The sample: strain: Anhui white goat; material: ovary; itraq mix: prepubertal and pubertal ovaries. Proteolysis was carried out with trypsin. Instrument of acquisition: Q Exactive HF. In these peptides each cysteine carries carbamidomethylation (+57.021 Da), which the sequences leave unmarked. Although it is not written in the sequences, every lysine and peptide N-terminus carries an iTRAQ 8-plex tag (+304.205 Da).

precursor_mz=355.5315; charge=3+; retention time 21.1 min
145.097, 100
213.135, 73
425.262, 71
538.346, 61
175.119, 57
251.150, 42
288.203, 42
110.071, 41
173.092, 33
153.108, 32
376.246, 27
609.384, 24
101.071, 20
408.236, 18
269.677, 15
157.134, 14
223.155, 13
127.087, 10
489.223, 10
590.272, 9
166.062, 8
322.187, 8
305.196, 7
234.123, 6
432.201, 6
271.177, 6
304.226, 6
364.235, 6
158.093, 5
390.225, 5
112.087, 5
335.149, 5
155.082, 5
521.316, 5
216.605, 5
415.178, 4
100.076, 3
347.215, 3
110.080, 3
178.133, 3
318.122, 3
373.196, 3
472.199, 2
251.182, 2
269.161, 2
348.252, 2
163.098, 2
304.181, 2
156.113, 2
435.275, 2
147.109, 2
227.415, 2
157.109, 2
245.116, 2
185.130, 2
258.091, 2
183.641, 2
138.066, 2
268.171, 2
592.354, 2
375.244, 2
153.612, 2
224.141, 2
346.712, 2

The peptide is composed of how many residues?
It contains 7 residues.

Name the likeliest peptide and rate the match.
AVTGPCR
Reliability: 0.99

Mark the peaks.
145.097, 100 unknown
213.135, 73 unknown
425.262, 71 unknown
538.346, 61 unknown
175.119, 57 y1
251.150, 42 unknown
288.203, 42 unknown
110.071, 41 unknown
173.092, 33 unknown
153.108, 32 unknown
376.246, 27 b1
609.384, 24 unknown
101.071, 20 unknown
408.236, 18 unknown
269.677, 15 unknown
157.134, 14 unknown
223.155, 13 unknown
127.087, 10 unknown
489.223, 10 y4
590.272, 9 y5
166.062, 8 unknown
322.187, 8 unknown
305.196, 7 unknown
234.123, 6 unknown
432.201, 6 y3
271.177, 6 unknown
304.226, 6 unknown
364.235, 6 unknown
158.093, 5 y1-NH3
390.225, 5 unknown
112.087, 5 immonium R-NH3
335.149, 5 y2
155.082, 5 unknown
521.316, 5 unknown
216.605, 5 y3^2+
415.178, 4 y3-NH3
100.076, 3 unknown
347.215, 3 unknown
110.080, 3 unknown
178.133, 3 unknown
318.122, 3 y2-NH3
373.196, 3 unknown
472.199, 2 y4-NH3
251.182, 2 unknown
269.161, 2 unknown
348.252, 2 a1
163.098, 2 unknown
304.181, 2 unknown
156.113, 2 unknown
435.275, 2 unknown
147.109, 2 unknown
227.415, 2 unknown
157.109, 2 y1-H2O
245.116, 2 y4^2+
185.130, 2 unknown
258.091, 2 unknown
183.641, 2 unknown
138.066, 2 unknown
268.171, 2 unknown
592.354, 2 unknown
375.244, 2 unknown
153.612, 2 unknown
224.141, 2 unknown
346.712, 2 unknown

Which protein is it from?
Kunitz-type protease inhibitor 2 (A0A8C2PJJ7), residues 259 to 265; number of other genes with the same peptide: 9.

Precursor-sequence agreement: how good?
Using the theoretical m/z of 355.5323, one obtains an error of -2.3 ppm.